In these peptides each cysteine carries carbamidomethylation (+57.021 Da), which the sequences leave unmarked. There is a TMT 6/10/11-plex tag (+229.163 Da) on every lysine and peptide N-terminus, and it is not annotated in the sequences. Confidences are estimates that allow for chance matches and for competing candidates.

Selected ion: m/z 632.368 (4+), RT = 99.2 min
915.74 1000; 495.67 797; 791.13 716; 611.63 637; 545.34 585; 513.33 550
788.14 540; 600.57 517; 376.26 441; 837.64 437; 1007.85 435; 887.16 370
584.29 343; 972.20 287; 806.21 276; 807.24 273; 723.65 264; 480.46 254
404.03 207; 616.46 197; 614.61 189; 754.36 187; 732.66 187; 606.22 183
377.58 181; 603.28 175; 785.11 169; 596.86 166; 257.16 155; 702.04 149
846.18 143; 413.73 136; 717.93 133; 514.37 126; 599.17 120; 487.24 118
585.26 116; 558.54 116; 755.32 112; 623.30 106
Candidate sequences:
- GTSQENIEKEVVGIAHK | firm
Calculated monoisotopic mass: 2525.4422 Da
Intensity explained: 49%
Bonds covered: 10 of 16
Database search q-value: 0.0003
Observed mass: 2525.443 Da
Residues whose order the peaks leave open: G1-Q4, N6-K9
Ions assigned: 376.26 [y1] | 513.33 [y2] | 257.16 [y2^2] | 584.29 [y3] | 754.36 [y5] | 599.17 [y12^3] | 603.28 [b4] | 723.65 [b9^2] | 788.14 [b10^2] | 837.64 [b11^2] | 887.16 [b12^2] | 915.74 [b13^2] | 972.20 [b14^2] | 1007.85 [b15^2] | 717.93 [b16^3] | 480.46 [y9^3 or b7^2] | 514.37 [y2 M+1] | 755.32 [y5 M+1]

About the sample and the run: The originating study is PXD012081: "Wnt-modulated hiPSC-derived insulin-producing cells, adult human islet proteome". The sample comes from Homo sapiens. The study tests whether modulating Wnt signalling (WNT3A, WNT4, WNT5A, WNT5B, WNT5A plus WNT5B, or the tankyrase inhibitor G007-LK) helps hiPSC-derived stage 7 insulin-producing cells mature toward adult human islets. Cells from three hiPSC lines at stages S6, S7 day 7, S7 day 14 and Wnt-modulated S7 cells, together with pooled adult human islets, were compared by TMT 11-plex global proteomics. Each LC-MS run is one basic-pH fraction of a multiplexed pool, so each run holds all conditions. Experimental condition: run type: fraction series; material: hiPSC-derived pancreatic endocrine cells and adult pancreatic islets (mixed in TMT pool); extract: basic pH reversed-phase peptide fraction. Digest: trypsin. Instrument: Orbitrap Fusion, CID. MS2 resolution: low (0.5 m/z tolerance).